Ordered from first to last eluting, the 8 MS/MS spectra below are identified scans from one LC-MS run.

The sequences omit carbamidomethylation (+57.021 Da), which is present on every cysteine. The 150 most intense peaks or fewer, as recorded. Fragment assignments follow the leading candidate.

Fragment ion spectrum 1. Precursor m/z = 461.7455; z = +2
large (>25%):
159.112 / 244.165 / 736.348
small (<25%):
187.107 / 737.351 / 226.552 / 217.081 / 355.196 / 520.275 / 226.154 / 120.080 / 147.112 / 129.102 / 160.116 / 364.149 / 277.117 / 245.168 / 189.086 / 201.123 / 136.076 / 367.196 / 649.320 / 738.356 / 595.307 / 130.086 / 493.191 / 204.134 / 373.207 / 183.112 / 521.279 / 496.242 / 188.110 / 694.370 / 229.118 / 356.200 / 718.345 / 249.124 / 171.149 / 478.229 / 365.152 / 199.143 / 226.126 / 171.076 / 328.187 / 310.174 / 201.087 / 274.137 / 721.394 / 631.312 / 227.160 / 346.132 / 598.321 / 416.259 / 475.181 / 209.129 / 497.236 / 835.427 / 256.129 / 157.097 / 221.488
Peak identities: y_1 +K = 147.112 | y_2 +G = 204.134 | y_3 +Y = 367.196 | y_4 +E = 496.242 | y_5 +V = 595.307 | y_6 +V = 694.370 | b_2 +EV = 229.118 | b_3 +V = 328.187 | y_1-H2O = 129.102 | y_1-NH3 = 130.086 | y_2-NH3 = 187.107 | y_4-H2O = 478.229 | b_3-H2O = 310.174 | a_2 = 201.123 | Imm-Y = 136.076 | y_2-NH3 iso1 = 188.110
Possible identities:
1. EVVVEYGK	90%
Bonds covered: 6 of 7; Organism: Fervidobacterium pennivorans

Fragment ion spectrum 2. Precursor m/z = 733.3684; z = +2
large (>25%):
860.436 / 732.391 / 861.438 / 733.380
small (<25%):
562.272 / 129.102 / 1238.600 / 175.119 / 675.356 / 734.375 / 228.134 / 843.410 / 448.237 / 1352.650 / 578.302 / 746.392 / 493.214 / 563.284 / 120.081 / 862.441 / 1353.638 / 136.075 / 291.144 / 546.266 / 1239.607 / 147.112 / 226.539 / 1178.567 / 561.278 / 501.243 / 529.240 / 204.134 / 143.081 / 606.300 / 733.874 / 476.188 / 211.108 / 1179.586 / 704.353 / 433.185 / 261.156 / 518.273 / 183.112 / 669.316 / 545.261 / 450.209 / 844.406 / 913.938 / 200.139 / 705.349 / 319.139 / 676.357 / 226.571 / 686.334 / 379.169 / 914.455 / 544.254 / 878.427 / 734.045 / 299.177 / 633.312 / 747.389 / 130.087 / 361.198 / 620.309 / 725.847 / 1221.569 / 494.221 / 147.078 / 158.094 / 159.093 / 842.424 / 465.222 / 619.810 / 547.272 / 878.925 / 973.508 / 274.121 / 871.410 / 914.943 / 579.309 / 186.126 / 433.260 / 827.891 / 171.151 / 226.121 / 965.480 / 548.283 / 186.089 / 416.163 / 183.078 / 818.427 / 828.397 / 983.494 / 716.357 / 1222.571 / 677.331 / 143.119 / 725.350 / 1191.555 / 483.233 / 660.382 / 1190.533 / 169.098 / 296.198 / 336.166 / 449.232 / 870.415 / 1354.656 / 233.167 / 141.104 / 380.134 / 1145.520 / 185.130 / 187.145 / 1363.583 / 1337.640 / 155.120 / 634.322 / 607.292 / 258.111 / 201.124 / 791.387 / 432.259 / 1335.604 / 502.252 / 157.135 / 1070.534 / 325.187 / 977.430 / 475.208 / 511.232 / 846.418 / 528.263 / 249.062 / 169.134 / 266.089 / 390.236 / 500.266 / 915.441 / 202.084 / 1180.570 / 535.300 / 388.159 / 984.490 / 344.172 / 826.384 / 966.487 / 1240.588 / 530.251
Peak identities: y_1 +K = 147.112 | y_2 +G = 204.134 | y_4 +SV = 390.236 | y_8 = 818.427 | y_9 +F = 965.480 | y_12 +GEW = 1337.640 | y_12 2+ = 669.316 | b_2 +KG = 186.126 | b_4 +EW = 501.243 | b_8 = 977.430 | y_1-H2O = 129.102 | y_1-NH3 = 130.087 | b_2-NH3 = 169.098 | b_4-H2O = 483.233 | b_9-NH3 2+ = 530.251 | b_10-H2O = 1145.520 | Imm-F = 120.081 | Imm-W = 159.093 | y_9 iso1 = 966.487
Possible identities:
1. KGEWFEAEVSVGK	90%
Bonds covered: 8 of 12; Organism: Fervidobacterium pennivorans

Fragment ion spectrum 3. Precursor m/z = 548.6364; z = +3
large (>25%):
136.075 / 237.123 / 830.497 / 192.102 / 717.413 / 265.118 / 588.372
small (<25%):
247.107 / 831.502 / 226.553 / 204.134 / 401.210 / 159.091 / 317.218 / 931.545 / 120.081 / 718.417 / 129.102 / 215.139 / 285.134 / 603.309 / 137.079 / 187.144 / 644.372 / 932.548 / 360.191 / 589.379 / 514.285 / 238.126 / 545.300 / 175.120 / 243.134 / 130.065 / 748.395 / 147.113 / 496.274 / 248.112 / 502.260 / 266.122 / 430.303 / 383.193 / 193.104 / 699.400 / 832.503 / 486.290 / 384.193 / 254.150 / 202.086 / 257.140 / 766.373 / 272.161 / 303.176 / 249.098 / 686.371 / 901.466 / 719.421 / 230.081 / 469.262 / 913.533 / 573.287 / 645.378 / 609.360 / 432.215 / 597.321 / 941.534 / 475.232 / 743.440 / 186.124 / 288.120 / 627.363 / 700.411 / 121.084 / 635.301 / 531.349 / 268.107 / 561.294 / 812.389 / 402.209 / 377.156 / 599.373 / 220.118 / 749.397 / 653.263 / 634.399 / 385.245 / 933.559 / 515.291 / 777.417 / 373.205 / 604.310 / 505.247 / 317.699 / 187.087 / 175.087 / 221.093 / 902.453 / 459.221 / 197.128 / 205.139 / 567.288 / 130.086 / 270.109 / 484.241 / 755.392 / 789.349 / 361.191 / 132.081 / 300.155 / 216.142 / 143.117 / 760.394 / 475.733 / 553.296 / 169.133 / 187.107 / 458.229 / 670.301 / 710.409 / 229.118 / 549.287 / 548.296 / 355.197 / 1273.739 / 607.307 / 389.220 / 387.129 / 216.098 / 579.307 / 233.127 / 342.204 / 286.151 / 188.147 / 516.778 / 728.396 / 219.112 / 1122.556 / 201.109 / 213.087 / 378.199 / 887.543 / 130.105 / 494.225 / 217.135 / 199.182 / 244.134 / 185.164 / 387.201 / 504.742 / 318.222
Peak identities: y_1 +R = 175.120 | y_2 +Q = 303.176 | y_3 +E = 432.215 | y_4 +L = 545.300 | y_5 +V = 644.372 | y_6 +V = 743.440 | b_5 = 573.287 | b_6 +L = 686.371 | b_7 2+ +S = 387.201 | b_8 +Q = 901.466 | y_2-NH3 = 286.151 | b_7-H2O = 755.392 | b_7-H2O 2+ = 378.199 | y_5 iso1 = 645.378
Possible identities:
1. KLEDSLSQVVLEQR	90%
Bonds covered: 9 of 13; Organism: Fervidobacterium pennivorans

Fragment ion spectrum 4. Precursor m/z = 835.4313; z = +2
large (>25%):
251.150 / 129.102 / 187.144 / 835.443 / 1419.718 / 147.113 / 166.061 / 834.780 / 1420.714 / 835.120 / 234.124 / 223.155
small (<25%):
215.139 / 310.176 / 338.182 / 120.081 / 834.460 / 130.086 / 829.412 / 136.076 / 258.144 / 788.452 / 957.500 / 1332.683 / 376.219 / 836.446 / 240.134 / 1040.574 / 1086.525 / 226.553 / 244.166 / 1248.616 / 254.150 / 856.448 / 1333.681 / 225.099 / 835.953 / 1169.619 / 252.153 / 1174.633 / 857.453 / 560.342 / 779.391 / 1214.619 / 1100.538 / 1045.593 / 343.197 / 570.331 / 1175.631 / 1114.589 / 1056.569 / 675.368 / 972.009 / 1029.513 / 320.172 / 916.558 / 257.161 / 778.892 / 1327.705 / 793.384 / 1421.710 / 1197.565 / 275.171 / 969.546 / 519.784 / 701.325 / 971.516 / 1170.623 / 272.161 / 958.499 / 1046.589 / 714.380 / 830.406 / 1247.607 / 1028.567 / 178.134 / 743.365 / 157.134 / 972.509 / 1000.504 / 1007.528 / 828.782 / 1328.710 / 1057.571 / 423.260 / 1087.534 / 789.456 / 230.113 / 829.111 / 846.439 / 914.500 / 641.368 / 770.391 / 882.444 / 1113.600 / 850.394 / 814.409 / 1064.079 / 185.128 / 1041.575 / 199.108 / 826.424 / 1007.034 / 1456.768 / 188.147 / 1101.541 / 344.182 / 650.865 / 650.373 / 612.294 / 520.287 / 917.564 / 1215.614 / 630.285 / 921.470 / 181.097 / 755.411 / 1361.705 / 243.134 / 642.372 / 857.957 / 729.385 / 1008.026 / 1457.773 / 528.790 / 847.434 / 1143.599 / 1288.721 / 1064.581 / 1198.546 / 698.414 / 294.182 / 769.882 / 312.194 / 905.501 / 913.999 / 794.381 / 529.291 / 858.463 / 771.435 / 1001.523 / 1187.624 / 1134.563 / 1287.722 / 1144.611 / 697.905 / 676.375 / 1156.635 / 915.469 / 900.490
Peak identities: y_1 +K = 147.113 | y_2 +Y = 310.176 | y_3 +L = 423.260 | y_4 +F = 570.331 | y_5 +A = 641.368 | y_6 +N = 755.411 | y_7 +T = 856.448 | y_8 +L = 969.546 | y_9 +A = 1040.574 | y_10 +E = 1169.619 | y_11 +Y = 1332.683 | y_12 +S = 1419.718 | y_13 2+ +H = 778.892 | b_2 +LH = 251.150 | b_3 +S = 338.182 | b_5 +YE = 630.285 | b_6 +A = 701.325 | b_7 +L = 814.409 | b_10 +TNA = 1100.538 | b_11 +F = 1247.607 | y_1-H2O = 129.102 | y_1-NH3 = 130.086 | y_13-H2O 2+ = 769.882 | b_3-H2O = 320.172 | a_2 = 223.155 | p-H2O 2+ = 826.424 | Imm-F = 120.081 | Imm-Y = 136.076 | b_2 iso1 = 252.153 | y_5 iso1 = 642.372 | y_13-H2O 2+ iso1 = 770.391 | y_13 2+ iso1 = 779.391 | y_7 iso1 = 857.453 | y_7 iso2 = 858.463 | y_9 iso1 = 1041.575 | b_10 iso1 = 1101.541 | y_10 iso1 = 1170.623 | y_11 iso1 = 1333.681 | y_12 iso1 = 1420.714 | y_12 iso2 = 1421.710
Possible identities:
1. LHSYEALTNAFLYK	99%
Bonds covered: 13 of 13; Organism: Fervidobacterium pennivorans

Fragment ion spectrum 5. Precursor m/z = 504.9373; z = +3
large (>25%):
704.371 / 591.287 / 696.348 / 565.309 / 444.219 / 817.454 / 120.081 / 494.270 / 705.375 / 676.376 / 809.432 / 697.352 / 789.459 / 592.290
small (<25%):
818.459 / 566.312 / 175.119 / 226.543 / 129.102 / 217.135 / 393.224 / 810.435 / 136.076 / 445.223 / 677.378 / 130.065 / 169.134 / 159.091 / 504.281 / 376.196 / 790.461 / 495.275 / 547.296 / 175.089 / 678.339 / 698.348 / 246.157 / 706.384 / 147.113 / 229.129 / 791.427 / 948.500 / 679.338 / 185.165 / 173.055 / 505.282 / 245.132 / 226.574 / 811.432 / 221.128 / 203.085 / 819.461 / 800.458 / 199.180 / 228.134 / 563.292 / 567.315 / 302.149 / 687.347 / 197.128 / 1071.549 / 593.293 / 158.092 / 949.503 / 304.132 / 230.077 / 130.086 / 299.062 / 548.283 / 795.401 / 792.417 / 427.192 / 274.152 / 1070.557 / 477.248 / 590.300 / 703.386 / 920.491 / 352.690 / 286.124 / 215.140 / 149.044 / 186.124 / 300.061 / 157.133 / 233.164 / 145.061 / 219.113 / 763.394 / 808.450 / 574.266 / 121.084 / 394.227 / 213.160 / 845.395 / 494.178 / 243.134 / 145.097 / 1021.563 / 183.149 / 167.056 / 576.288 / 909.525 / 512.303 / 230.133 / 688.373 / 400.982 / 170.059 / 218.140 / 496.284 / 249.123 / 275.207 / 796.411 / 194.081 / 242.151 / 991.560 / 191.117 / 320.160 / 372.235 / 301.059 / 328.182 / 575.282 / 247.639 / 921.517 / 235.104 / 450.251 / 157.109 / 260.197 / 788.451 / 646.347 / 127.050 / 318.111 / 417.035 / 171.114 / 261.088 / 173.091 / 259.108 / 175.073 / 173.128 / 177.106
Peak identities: y_1 +R = 175.119 | y_2 +A = 246.157 | y_3 +F = 393.224 | y_4 +T = 494.270 | y_4 2+ = 247.639 | y_5 +A = 565.309 | y_6 +M = 696.348 | y_7 +L = 809.432 | b_4 = 444.219 | b_5 +F = 591.287 | b_6 +L = 704.371 | b_6 2+ = 352.690 | b_7 +L = 817.454 | b_8 +M = 948.500 | y_1-H2O = 157.109 | y_1-NH3 = 158.092 | y_2-NH3 = 229.129 | y_3-NH3 = 376.196 | y_4-NH3 = 477.248 | y_5-H2O = 547.296 | y_5-NH3 = 548.283 | y_5-H2O 2+ = 274.152 | y_6-H2O = 678.339 | y_7-H2O = 791.427 | b_4-NH3 = 427.192 | b_5-NH3 = 574.266 | b_6-NH3 = 687.347 | a_5 = 563.292 | a_6 = 676.376 | a_7 = 789.459 | internal AT-CO = 145.097 | internal AT = 173.091 | internal MA-CO = 175.089 | internal FA-CO = 191.117 | internal MA = 203.085 | internal LM-CO = 217.135 | internal FA = 219.113 | internal TF-CO = 221.128 | internal LM = 245.132 | internal TF = 249.123 | internal MAT-H2O = 286.124 | internal ATF-H2O = 302.149 | internal MAT = 304.132 | internal ATF = 320.160 | internal FLLM = 505.282 | Imm-F = 120.081 | Imm-F iso1 = 121.084 | internal LM-CO iso1 = 218.140 | y_2-NH3 iso1 = 230.133 | y_3 iso1 = 394.227 | b_4 iso1 = 445.223 | y_4 iso1 = 495.275 | y_5 iso1 = 566.312 | y_5 iso2 = 567.315 | b_5 iso1 = 592.290 | b_5 iso2 = 593.293 | a_6 iso1 = 677.378 | y_6-H2O iso1 = 679.338 | y_6 iso1 = 697.352 | b_6 iso1 = 705.375 | b_6 iso2 = 706.384 | a_7 iso1 = 790.461 | y_7 iso1 = 810.435 | y_7 iso2 = 811.432 | b_7 iso1 = 818.459 | b_7 iso2 = 819.461 | b_8 iso1 = 949.503
Possible identities:
1. RATDFLLMATFAR	99%
Bonds covered: 9 of 12; Organism: Fervidobacterium pennivorans

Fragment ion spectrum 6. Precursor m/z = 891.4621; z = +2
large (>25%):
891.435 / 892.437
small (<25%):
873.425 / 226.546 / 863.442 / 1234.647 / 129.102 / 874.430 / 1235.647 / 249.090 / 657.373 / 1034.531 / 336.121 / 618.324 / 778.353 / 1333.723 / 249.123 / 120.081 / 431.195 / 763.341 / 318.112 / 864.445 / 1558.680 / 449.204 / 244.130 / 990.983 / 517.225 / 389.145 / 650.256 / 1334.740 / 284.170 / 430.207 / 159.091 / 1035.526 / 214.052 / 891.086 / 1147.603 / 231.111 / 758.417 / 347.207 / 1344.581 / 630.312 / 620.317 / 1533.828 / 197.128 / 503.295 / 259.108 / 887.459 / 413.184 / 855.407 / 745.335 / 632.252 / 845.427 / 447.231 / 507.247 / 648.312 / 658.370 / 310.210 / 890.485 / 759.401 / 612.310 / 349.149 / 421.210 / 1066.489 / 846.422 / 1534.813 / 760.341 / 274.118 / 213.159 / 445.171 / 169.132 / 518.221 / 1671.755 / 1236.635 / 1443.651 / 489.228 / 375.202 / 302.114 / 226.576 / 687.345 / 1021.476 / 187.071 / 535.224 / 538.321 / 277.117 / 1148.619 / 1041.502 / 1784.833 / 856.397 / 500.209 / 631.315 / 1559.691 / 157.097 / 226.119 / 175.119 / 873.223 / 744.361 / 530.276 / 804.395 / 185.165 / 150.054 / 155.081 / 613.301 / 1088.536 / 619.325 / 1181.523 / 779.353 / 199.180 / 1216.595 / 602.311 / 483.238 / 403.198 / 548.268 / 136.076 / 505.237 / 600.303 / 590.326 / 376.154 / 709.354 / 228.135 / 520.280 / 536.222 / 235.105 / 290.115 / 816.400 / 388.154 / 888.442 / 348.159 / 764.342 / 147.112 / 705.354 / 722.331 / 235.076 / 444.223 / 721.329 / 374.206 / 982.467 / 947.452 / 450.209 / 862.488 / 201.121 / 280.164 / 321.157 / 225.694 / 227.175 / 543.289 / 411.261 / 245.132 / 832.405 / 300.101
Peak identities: y_1 +K = 147.112 | y_2 +H = 284.170 | y_3 +Y = 447.231 | y_5 +PL = 657.373 | y_6 +T = 758.417 | y_7 +E = 887.459 | y_8 +F = 1034.531 | y_9 +I = 1147.603 | y_10 +S = 1234.647 | y_11 +V = 1333.723 | y_13 +SL = 1533.828 | b_2 +TM(+15.99) = 249.090 | b_3 +S = 336.121 | b_4 +L = 449.204 | b_5 +V = 548.268 | y_1-H2O = 129.102 | y_3-NH3 = 430.207 | y_4-NH3 = 543.289 | y_14-NH3 2+ = 832.405 | b_3-H2O = 318.112 | b_4-H2O = 431.195 | a_4 = 421.210 | a_5 = 520.280 | internal M(+15.99)SL = 348.159 | internal PLY = 374.206 | Imm-F = 120.081 | Imm-Y = 136.076 | b_4 iso1 = 450.209 | y_8 iso1 = 1035.526 | y_10 iso1 = 1235.647
Possible identities:
1. TM(+15.99)SLVSIFETPLYHK	99%
Bonds covered: 12 of 14; Organism: Fervidobacterium pennivorans
Likely interfering peptide: EFEGMTPVLIDVYDQNDNRYEK/3 at m/z 892.41, with b_2 = 277.117 | y_8 = 1066.489 | y_10 = 1344.581 | y_11 = 1443.651 | y_12 = 1558.680 | y_13 = 1671.755 | y_14 = 1784.833

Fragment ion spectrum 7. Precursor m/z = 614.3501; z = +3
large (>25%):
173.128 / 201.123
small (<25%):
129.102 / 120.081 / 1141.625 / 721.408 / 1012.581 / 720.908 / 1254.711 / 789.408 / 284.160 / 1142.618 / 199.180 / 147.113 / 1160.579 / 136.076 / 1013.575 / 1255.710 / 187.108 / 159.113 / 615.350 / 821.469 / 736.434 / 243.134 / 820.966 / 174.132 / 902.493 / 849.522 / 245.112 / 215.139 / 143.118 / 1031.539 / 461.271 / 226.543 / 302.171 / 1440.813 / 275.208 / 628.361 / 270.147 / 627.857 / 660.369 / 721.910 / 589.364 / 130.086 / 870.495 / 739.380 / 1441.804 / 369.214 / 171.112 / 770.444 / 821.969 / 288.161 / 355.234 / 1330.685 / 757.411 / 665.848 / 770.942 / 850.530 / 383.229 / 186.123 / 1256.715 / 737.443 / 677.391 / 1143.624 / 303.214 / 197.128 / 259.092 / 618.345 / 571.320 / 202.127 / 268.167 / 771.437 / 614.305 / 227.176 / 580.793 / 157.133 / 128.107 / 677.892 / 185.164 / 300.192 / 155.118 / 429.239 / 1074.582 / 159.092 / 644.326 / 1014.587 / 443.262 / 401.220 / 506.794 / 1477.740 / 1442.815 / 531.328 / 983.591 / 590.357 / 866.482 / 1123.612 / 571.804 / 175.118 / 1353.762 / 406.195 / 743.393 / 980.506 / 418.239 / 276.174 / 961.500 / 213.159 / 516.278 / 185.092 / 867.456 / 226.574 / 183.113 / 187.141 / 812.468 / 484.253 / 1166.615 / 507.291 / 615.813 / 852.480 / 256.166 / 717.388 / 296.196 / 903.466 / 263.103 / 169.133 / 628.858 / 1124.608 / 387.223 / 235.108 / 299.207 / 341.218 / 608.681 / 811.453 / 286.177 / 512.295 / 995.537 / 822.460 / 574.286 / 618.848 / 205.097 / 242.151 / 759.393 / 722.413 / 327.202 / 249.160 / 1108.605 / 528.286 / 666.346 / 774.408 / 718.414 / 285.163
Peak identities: y_1 +K = 147.113 | y_2 +K = 275.208 | y_4 +GE = 461.271 | y_5 +K = 589.364 | y_6 +F = 736.434 | y_7 +L = 849.522 | y_8 +Y = 1012.581 | y_8 2+ = 506.794 | y_9 +E = 1141.625 | y_9 2+ = 571.320 | y_10 +L = 1254.711 | y_10 2+ = 627.857 | y_11 2+ +V = 677.391 | y_12 +S = 1440.813 | y_12 2+ = 720.908 | y_13 2+ +V = 770.444 | y_14 2+ +T = 820.966 | b_2 +SL = 201.123 | b_3 +T = 302.171 | y_1-H2O = 129.102 | y_1-NH3 = 130.086 | y_3-NH3 = 387.223 | y_4-H2O = 443.262 | y_9-H2O = 1123.612 | b_2-H2O = 183.113 | b_3-H2O = 284.160 | b_4-H2O = 383.229 | b_8-H2O = 811.453 | a_2 = 173.128 | p-NH3 3+ = 608.681 | internal VS-CO = 159.113 | internal VL-CO = 185.164 | internal KG = 186.123 | internal VS = 187.108 | internal LT-H2O = 197.128 | internal VL = 213.159 | internal LT = 215.139 | internal LE = 243.134 | internal VSV-H2O = 268.167 | internal VSV = 286.177 | internal SVL = 300.192 | internal LEY = 406.195 | Imm-F = 120.081 | Imm-Y = 136.076 | a_2 iso1 = 174.132 | b_2 iso1 = 202.127 | b_3-H2O iso1 = 285.163 | y_8 2+ iso1 = 507.291 | y_10 2+ iso1 = 628.361 | y_10 2+ iso2 = 628.858 | y_11 2+ iso1 = 677.892 | y_12 2+ iso1 = 721.408 | y_12 2+ iso2 = 721.910 | y_12 2+ iso3 = 722.413 | y_6 iso1 = 737.443 | y_13 2+ iso1 = 770.942 | y_13 2+ iso2 = 771.437 | y_14 2+ iso1 = 821.469 | y_14 2+ iso2 = 821.969 | y_7 iso1 = 850.530 | y_9-H2O iso1 = 1124.608 | y_10 iso1 = 1255.710 | y_10 iso2 = 1256.715
Possible identities:
1. SLTVSVLEYLFKGEKK	99%
Bonds covered: 13 of 15; Organism: Fervidobacterium pennivorans

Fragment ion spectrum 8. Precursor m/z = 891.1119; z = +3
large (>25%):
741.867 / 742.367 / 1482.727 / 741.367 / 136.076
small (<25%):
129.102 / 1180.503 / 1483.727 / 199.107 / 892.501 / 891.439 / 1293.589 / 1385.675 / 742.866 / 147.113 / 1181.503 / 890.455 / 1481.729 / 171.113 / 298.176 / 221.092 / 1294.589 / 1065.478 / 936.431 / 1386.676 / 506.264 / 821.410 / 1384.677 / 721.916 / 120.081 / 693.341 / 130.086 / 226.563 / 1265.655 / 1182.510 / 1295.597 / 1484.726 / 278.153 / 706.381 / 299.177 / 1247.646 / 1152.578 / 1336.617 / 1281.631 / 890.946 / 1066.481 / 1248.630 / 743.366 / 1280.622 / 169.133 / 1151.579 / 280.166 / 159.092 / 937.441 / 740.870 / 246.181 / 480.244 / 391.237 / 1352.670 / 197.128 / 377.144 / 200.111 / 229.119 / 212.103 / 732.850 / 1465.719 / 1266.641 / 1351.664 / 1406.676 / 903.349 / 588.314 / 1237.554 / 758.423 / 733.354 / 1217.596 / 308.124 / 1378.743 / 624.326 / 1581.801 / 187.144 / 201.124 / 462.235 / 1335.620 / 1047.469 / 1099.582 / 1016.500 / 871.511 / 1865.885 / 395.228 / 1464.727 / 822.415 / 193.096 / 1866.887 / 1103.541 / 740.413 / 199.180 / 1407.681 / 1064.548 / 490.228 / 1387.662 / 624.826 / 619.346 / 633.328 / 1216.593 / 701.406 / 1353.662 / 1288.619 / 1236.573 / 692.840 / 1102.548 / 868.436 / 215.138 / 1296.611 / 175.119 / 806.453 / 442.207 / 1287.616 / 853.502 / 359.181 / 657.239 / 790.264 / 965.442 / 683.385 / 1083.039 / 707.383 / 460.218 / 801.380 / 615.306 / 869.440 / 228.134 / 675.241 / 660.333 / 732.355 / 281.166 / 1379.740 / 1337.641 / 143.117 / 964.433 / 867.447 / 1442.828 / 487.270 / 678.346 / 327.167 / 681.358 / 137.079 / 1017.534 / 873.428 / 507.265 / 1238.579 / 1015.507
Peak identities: y_1 +K = 147.113 | y_2 +M = 278.153 | y_3 +L = 391.237 | y_4 +D = 506.264 | y_5 +I = 619.346 | y_6 +S = 706.381 | y_7 +D = 821.410 | y_8 +D = 936.431 | y_9 +E = 1065.478 | y_10 +D = 1180.503 | y_11 +L = 1293.589 | y_12 +I = 1406.676 | y_16 = 1865.885 | b_2 +YG = 221.092 | b_3 +S = 308.124 | b_7 = 678.346 | b_10 +KPN = 1017.534 | b_12 +FT = 1265.655 | b_12 2+ = 633.328 | b_13 +I = 1378.743 | y_1-H2O = 129.102 | y_1-NH3 = 130.086 | y_9-H2O = 1047.469 | y_22-NH3 2+ = 1217.596 | b_4-H2O = 377.144 | b_5-H2O = 490.228 | b_7-H2O = 660.333 | b_12-H2O = 1247.646 | b_12-NH3 = 1248.630 | b_12-H2O 2+ = 624.326 | b_13-NH3 2+ = 681.358 | a_2 = 193.096 | internal PNFT = 460.218 | internal KPNF = 487.270 | Imm-F = 120.081 | Imm-Y = 136.076 | Imm-Y iso1 = 137.079 | y_4 iso1 = 507.265 | b_12-H2O 2+ iso1 = 624.826 | y_6 iso1 = 707.383 | y_7 iso1 = 822.415 | y_8 iso1 = 937.441 | y_9 iso1 = 1066.481 | y_10 iso1 = 1181.503 | y_10 iso2 = 1182.510 | y_11 iso1 = 1294.589 | y_11 iso2 = 1295.597 | y_11 iso3 = 1296.611 | b_13 iso1 = 1379.740 | y_12 iso1 = 1407.681 | y_16 iso1 = 1866.887
Possible identities:
1. YGSSIGLKPNFTILDEDDSIDLMK	99%
Bonds covered: 17 of 23; Organism: Fervidobacterium pennivorans

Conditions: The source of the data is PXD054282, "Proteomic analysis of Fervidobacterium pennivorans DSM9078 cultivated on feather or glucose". The biological source of the sample is Fervidobacterium pennivorans DSM 9078. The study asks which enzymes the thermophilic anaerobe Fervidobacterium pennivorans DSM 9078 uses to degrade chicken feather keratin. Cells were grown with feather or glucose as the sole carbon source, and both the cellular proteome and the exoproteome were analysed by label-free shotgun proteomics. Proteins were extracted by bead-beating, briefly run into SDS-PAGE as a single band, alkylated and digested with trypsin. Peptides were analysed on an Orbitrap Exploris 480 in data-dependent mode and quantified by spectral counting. Sample details: strain: DSM 9078; genome: CP003260. Protease used: trypsin. Mass spectrometer: Orbitrap Exploris 480.